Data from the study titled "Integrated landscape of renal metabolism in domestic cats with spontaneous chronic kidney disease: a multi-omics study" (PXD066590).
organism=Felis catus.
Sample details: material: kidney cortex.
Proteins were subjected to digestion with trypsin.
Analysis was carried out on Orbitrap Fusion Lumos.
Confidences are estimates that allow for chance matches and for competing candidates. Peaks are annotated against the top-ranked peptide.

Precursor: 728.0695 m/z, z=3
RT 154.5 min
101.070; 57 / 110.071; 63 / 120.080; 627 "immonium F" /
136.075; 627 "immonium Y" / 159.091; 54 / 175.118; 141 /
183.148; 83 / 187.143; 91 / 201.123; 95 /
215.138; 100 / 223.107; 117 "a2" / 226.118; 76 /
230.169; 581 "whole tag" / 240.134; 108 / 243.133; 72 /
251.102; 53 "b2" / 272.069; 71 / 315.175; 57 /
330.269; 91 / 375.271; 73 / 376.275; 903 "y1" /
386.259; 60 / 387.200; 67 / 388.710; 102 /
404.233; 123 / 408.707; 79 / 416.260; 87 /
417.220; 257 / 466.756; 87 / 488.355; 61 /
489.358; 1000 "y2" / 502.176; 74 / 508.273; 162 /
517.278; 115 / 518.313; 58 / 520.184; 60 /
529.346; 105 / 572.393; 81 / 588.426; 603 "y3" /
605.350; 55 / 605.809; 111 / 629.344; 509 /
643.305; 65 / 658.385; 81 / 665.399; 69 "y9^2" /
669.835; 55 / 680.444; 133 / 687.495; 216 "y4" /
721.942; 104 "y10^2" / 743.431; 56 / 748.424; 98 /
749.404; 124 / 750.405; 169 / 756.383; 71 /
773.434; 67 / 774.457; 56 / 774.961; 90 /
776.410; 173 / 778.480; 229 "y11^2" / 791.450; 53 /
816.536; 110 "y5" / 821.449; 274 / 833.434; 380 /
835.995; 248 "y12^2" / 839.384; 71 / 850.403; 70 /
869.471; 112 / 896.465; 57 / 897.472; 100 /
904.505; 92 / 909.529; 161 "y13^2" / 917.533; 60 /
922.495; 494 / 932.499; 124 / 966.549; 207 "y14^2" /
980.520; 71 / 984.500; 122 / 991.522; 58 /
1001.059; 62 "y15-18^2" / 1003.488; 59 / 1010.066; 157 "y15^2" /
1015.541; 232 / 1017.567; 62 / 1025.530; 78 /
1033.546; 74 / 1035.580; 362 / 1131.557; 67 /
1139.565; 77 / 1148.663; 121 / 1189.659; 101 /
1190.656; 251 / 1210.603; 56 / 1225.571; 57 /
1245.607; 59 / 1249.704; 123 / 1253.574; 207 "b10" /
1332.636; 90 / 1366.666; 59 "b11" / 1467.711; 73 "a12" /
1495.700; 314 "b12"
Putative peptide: YSNFDILRDELEVVLK[TMT6plex] [secure]
Modifications: a TMT 6/10/11-plex tag on K16
Formula: C97[13C]4H161N22[15N]O30
Monoisotopic mass: 2181.1884 Da
Mass error: -0.8 ppm
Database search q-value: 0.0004
From protein: Neprilysin (MME, A0ABI7WS94)
Residues: 103-118
Protein's organism: Felis catus